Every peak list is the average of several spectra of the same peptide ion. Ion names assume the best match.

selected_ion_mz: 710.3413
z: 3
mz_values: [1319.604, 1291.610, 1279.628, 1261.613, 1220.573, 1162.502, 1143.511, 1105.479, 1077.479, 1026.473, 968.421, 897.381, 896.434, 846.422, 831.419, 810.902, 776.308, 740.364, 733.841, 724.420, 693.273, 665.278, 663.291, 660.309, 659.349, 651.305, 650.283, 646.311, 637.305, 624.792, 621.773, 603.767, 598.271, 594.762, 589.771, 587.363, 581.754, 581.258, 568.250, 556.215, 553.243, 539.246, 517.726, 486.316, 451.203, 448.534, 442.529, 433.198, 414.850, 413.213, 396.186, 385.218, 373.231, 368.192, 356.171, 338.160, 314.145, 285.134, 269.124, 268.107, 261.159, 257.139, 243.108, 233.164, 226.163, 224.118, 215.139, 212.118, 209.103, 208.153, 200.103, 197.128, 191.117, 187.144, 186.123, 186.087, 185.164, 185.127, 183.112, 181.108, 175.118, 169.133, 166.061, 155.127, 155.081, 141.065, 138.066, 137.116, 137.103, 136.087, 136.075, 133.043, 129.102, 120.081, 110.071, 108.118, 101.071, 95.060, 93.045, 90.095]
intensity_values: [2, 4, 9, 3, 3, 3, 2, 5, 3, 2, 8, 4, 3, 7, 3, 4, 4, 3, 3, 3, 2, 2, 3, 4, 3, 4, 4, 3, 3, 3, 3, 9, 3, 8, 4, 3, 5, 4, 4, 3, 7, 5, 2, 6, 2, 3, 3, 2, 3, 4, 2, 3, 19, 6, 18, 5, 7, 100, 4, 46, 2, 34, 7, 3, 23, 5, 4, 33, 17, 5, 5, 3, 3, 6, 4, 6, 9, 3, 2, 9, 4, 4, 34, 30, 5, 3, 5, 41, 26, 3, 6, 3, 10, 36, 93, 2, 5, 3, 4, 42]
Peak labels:
- immonium H, 110.071
- immonium F, 120.081
- y1-H2O, 129.102
- immonium C(cam), 133.043
- y3++, 183.112
- int AGA, 200.103
- int GAN, 243.108
- a2, 257.139
- b2, 285.134
- int AGAN, 314.145
- b3-H2O, 338.160
- b3, 356.171
- b6-NH3, 581.258
- b6, 598.271
- b9-NH3, 897.381
What it could be:
  FHAGANVGC(cam)GR(cam)D(cam)H(cam)TLFAK (40%)
  FHAGANVGC(cam)GR(cam)DH(cam)TLFAK(cam) (15%)
Too few site-determining ions to place the modification firmly.

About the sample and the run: Species of origin: Escherichia coli. Tandem mass spectra were obtained by HCD.